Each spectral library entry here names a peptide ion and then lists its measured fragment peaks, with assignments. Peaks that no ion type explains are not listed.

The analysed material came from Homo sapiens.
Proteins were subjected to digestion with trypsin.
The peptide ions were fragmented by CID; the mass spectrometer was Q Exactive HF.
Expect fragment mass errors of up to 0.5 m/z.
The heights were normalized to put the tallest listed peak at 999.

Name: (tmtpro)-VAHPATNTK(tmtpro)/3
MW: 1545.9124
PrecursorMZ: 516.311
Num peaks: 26
306.74 209 b3++
355.24 83 b4++
384.31 45 y4++
390.91 475 b5++
404.25 54 b1
432.37 189 b6-H2O++
451.23 295 y1
452.31 48 y1 isotope
468.40 999 y6++
475.36 164 b2
476.28 62 b2 isotope
489.47 96 b7-H2O++
498.28 180 b7++
510.46 704 parent-H2O+++
539.98 118 b8-H2O++
552.29 197 y2
553.34 27 y2 isotope
584.38 107 a3
612.32 973 b3
613.34 227 b3 isotope
666.43 188 y3
667.37 46 y3 isotope
767.47 389 y4
768.40 106 y4 isotope
838.44 32 y5
935.49 26 y6
Estimated confidence: 0.99

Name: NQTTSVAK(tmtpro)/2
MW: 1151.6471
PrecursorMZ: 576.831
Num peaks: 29
226.15 24 b2-NH3
243.14 80 b2
344.17 21 b3
427.17 72 b4-H2O
445.23 38 b4
446.41 16 b4 isotope
451.31 341 y1
452.38 19 y1 isotope
514.23 64 b5-H2O
522.36 999 y2
523.39 68 y2 isotope
532.25 45 b5
567.81 240 parent-H2O++
613.31 230 b6-H2O
621.43 150 y3
622.47 13 y3 isotope
631.29 236 b6
632.27 27 b6 isotope
684.35 56 b7-H2O
685.36 64 b7-NH3
686.35 15 b7-NH3 isotope
702.30 105 b7
703.39 54 b7 isotope
708.41 195 y4
709.37 28 y4 isotope
809.45 77 y5
810.46 14 y5 isotope
910.57 133 y6
911.62 13 y6 isotope
Estimated confidence: 0.99

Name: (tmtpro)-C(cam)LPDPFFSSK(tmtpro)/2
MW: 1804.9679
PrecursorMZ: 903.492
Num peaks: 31
437.21 34 a1
451.32 45 y1
452.33 11 y1 isotope
465.24 173 b1
466.22 14 b1 isotope
538.32 63 y2
550.32 69 a2
578.34 225 b2
579.35 30 b2 isotope
625.38 133 y3
626.33 19 y3 isotope
671.40 21 y9++
772.40 86 y4 or b4-H2O
790.42 917 b4
791.42 174 b4 isotope
859.41 25 a5
894.59 56 parent-H2O++
998.49 24 y6-H2O
1016.58 999 y6
1017.55 250 y6 isotope
1034.54 51 b6
1035.56 16 b6 isotope
1131.63 22 y7
1181.53 81 b7
1182.52 22 b7 isotope
1228.63 308 y8
1229.59 95 y8 isotope
1268.53 29 b8
1269.50 12 b8 isotope
1341.68 60 y9
1342.66 23 y9 isotope
Estimated confidence: 0.99

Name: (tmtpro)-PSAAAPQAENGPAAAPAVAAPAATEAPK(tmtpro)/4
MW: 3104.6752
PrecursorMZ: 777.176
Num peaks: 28
451.32 72 y1
548.39 999 y2
549.34 225 y2 isotope
619.42 389 y3
620.40 122 y3 isotope
631.42 67 b4
702.40 371 b5
703.40 110 b5 isotope
748.40 94 y4
749.65 339 y13++
760.67 201 b14-H2O++
805.12 467 b15++
820.68 49 y15++
849.49 66 y5
853.80 238 b16++
904.74 189 y17++
927.57 54 b7
998.51 39 b8
1000.75 119 b20-H2O++
1009.79 92 b20++
1088.61 57 y8
1089.64 29 y8 isotope
1127.58 43 b9
1128.62 32 b9 isotope
1241.66 40 b10
1242.65 30 b10 isotope
1298.63 70 b11
1299.62 41 b11 isotope
Estimated confidence: 0.99

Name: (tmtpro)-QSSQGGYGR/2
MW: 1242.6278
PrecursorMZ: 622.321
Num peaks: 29
232.24 80 y2
378.17 61 y3-NH3
405.25 100 a1
433.31 469 b1
452.12 97 y4
502.33 33 b2-H2O
509.22 188 y5
520.25 140 b2
589.40 52 b3-H2O
590.35 99 b3-NH3
607.33 273 b3
608.29 75 b3 isotope
613.53 999 parent-H2O++
637.22 44 y6
706.37 38 y7-H2O
717.30 44 b4-H2O
724.35 160 y7
725.17 71 y7 isotope
735.38 242 b4
736.37 39 b4 isotope
792.42 134 b5
811.31 628 y8
812.34 92 y8 isotope
849.40 347 b6
850.36 36 b6 isotope
1012.47 276 b7
1013.43 48 b7 isotope
1069.51 231 b8
1070.41 88 b8 isotope
Estimated confidence: 0.99

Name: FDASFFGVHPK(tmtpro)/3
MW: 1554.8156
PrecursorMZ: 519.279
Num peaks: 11
263.12 201 b2
334.20 84 b3
421.25 159 b4
451.33 22 y1
494.90 369 y6++
548.35 49 y2
568.52 455 y7++
611.99 439 y8++
647.54 999 y9++
705.05 138 y10++
715.30 22 b6
Estimated confidence: 0.99